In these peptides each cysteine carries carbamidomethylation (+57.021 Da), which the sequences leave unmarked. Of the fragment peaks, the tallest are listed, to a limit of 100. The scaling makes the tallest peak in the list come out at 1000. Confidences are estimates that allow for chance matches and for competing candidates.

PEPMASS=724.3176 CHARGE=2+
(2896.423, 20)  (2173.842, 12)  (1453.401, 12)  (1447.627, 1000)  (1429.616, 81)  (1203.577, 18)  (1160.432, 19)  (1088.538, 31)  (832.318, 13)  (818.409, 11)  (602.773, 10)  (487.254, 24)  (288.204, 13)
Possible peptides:
1. EDDDRAEAEEIR, highly likely
Chemical formula: C56H90N18O27
Explained intensity: 87%
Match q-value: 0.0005
Source protein: Leucine-rich repeat-containing protein 23 (Lrrc23, O35125)
Residues: 305-316
Protein's organism: Mus musculus
Measured neutral mass: 1446.621 Da
Termini: one end was not made by the enzyme
Annotated peaks:
288.204 y2
487.254 y8^2
1088.538 y9
1160.432 b10
1203.577 y10
1447.627 precursor

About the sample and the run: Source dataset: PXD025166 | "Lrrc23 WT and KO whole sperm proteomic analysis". Species: Mus musculus. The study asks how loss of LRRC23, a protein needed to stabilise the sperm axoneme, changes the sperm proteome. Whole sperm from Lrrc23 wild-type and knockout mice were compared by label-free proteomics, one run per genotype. Conditions of this sample: material: sperm; genotype: wild type; extract: urea lysate, trypsin digest. Proteins were proteolysed with trypsin. These spectra were measured on timsTOF Pro.